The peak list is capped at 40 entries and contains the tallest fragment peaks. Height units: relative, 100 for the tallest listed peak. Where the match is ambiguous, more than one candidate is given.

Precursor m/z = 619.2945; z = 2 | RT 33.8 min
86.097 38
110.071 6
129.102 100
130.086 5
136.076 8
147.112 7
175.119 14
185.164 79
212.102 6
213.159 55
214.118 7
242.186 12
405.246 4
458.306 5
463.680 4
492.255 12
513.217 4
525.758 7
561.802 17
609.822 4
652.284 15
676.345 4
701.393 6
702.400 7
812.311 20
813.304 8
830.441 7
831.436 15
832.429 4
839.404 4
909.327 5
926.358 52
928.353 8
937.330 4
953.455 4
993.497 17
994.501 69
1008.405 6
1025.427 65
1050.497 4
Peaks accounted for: y1 175.119, y4 492.255, y5 652.284, y6 812.311, y7 926.358, y7++ 463.680, y8 1025.427, y8++ 513.217, b2 213.159, y7-NH3 909.327, y8-NH3 1008.405, a2 185.164, int(VN) 214.118, imm. L/I 86.097, imm. Y 136.076
Proposed sequence: VIVNC(cam)C(cam)GPYR - 0.99
Molecular formula: C52H84N16O15S2
Calculated monoisotopic mass: 1236.5743 Da
Precursor error: +0.1 ppm
Intensity explained: 54%
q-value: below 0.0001
Observed mass: 1236.574 Da
Stretches of unproven order: V1-I2, G7-Y9

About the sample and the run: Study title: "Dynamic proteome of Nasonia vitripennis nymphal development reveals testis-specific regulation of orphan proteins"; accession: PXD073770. This one is from Nasonia vitripennis. The digestion used trypsin. The peptides were measured on Q Exactive HF.